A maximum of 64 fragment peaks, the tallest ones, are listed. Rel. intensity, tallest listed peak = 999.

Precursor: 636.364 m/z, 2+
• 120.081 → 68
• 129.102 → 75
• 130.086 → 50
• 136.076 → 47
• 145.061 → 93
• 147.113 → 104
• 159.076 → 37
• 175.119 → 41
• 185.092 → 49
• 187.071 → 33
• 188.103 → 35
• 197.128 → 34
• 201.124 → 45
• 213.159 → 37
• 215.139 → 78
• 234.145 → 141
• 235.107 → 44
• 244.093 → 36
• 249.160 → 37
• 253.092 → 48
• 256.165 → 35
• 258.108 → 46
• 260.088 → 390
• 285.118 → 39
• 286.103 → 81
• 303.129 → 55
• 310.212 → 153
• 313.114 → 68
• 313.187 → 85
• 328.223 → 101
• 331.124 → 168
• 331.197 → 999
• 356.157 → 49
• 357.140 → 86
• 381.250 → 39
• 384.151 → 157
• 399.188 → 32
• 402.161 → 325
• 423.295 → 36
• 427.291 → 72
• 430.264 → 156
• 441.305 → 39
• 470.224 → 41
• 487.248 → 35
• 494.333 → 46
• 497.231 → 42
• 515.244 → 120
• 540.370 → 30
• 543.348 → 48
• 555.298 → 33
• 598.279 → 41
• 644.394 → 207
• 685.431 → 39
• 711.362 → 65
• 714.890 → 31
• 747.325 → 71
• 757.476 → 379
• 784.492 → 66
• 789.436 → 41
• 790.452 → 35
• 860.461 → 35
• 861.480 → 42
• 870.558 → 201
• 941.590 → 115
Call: SGDAAIITLVPSK (near certain)
Bonds covered: 11 of 12 | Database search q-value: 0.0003 | Protein: Translation elongation factor EFTu/EF1A C-terminal domain-containing protein (g.19205, A0A1B6GUN5) | Location: 199-211 | Precursor neutral mass: 1270.713 Da
Identified fragments: 129.102 y1-H2O; 130.086 y1-NH3; 145.061 b2; 147.113 y1; 159.076 DA-CO internal; 185.092 PS internal; 187.071 DA internal; 197.128 VP internal; 213.159 LV internal; 215.139 IT internal; 234.145 y2; 244.093 GDA internal; 256.165 AAI internal; 258.108 DAA internal; 260.088 b3; 303.129 a4; 310.212 LVP internal; 313.114 b4-H2O; 313.187 y3-H2O; 328.223 IIT internal; 331.124 b4; 331.197 y3; 384.151 b5-H2O; 402.161 b5; 427.291 ITLV internal; 430.264 y4; 441.305 IITL internal; 487.248 a6; 497.231 b6-H2O; 515.244 b6; 543.348 y5; 644.394 y6; 711.362 b8-H2O; 757.476 y7; 870.558 y8; 941.590 y9

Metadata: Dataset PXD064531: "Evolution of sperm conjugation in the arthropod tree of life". Proteolysis: trypsin. Spectra from Orbitrap Fusion Lumos.